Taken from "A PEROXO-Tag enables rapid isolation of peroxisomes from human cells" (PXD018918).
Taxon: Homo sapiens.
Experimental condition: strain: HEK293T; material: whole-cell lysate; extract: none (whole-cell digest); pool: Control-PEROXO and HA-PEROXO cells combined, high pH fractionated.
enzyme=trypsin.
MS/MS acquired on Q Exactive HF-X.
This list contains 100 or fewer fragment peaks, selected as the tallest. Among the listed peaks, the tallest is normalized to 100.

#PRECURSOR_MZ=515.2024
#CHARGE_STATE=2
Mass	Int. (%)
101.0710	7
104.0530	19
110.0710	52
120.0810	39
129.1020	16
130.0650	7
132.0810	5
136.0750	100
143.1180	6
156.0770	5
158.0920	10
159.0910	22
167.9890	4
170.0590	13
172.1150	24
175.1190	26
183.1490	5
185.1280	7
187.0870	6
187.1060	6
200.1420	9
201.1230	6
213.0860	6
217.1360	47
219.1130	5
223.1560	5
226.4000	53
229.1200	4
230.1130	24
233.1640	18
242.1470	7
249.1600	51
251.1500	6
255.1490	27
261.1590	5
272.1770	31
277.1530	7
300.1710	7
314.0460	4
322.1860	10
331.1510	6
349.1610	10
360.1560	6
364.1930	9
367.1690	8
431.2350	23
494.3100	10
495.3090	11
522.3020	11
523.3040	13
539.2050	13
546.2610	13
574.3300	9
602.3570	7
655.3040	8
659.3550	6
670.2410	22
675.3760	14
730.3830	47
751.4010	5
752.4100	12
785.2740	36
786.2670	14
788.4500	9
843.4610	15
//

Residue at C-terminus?
Arginine, R.

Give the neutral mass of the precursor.
From (m/z − 1.00728) × 2 we get 1028.390 Da.

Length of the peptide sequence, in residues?
Residue count: 9.

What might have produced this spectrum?
MIDMGSAC[Methylthio]R
Certainty: almost certain, 98%

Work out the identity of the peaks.
104.0530 is immonium M, 158.0920 is y1-NH3, 175.1190 is y1, 217.1360 is a2, 360.1560 is b3, 539.2050 is y5, 670.2410 is y6, 785.2740 is y7

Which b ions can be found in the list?
b3.